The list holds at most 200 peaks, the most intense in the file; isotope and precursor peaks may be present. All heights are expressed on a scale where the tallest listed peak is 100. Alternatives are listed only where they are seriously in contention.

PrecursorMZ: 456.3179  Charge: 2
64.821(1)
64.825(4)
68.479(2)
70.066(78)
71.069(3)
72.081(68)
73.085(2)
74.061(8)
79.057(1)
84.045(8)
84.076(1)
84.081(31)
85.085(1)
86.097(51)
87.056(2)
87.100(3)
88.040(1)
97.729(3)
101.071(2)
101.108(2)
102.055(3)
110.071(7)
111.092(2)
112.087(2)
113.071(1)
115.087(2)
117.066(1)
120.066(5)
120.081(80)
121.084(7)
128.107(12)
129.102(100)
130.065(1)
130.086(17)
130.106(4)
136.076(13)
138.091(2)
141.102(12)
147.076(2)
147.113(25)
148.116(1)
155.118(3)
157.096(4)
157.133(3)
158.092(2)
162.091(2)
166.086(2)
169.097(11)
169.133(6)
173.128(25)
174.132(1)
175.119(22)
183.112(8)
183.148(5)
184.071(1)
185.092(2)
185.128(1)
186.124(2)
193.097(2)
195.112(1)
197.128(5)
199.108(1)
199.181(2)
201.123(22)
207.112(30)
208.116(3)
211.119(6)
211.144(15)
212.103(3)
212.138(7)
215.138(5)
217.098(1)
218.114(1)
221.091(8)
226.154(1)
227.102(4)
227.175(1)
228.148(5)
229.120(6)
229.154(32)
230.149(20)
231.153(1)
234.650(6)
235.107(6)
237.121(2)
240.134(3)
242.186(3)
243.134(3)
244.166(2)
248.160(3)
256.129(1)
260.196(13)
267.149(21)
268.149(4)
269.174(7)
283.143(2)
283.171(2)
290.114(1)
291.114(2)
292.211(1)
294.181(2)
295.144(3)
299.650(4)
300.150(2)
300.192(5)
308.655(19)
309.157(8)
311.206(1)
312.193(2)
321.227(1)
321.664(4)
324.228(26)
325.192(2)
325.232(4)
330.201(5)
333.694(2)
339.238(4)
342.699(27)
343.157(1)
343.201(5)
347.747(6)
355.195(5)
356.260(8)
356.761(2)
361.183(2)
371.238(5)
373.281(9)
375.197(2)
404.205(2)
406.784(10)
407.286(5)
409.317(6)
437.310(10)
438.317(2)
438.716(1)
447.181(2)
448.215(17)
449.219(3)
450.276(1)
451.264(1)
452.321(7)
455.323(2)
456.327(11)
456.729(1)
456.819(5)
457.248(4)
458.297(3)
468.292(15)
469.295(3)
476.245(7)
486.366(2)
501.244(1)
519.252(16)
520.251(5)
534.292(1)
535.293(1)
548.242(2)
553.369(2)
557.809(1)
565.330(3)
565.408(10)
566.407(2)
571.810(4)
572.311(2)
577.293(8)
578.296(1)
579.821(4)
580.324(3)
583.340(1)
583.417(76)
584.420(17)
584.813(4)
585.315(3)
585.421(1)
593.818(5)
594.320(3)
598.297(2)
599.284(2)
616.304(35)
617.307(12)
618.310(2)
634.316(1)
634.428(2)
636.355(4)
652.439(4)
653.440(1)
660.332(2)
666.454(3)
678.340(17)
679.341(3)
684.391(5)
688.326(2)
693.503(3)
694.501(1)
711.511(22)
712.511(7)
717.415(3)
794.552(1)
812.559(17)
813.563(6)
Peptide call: VTKPLLLK
Estimated confidence: 99%
Other candidates: nothing close
PTMs: none | Protein: Copine-6 (Cpne6, Q9Z140) | Precursor neutral mass: 910.621 Da | Order not fixed by the main ion series: none
Identified fragments: 70.066 [immonium P]; 71.069 [immonium P 13C]; 72.081 [immonium V]; 73.085 [immonium V 13C]; 74.061 [immonium T]; 84.081 [immonium K-17]; 85.085 [immonium K-17 13C]; 86.097 [immonium L/I]; 87.100 [immonium L/I 13C]; 101.108 [immonium K]; 129.102 [y1-18]; 130.086 [y1-17]; 130.106 [y1-18 13C]; 147.113 [y1]; 148.116 [y1 13C]; 173.128 [a2]; 174.132 [a2 13C]; 183.112 [b2-18]; 201.123 [b2]; 242.186 [y2-18]; 260.196 [y2]; 292.211 [y5^2]; 311.206 [b3-18]; 312.193 [b3-17]; 324.228 [internal PLL]; 325.232 [internal PLL 13C]; 339.238 [internal KPL]; 347.747 [y6-17^2]; 356.260 [y6^2]; 356.761 [y6^2 13C]; 373.281 [y3]; 406.784 [y7^2]; 407.286 [y7^2 13C]; 437.310 [internal PLLL]; 438.317 [internal PLLL 13C]; 452.321 [internal KPLL]; 486.366 [y4]; 583.417 [y5]; 584.420 [y5 13C]; 585.421 [y5 13C2]; 634.428 [b6-18]; 652.439 [b6]; 653.440 [b6 13C]; 711.511 [y6]; 712.511 [y6 13C]; 794.552 [y7-18]; 812.559 [y7]; 813.563 [y7 13C]

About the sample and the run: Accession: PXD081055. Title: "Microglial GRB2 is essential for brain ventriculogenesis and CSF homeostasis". The specimen is from Mus musculus. Experimental condition: material: whole brain; genotype: wild type (Grb2 fl/fl control). Digestion enzyme: trypsin. Peptides were fragmented with HCD and the spectra were recorded on Q Exactive Plus.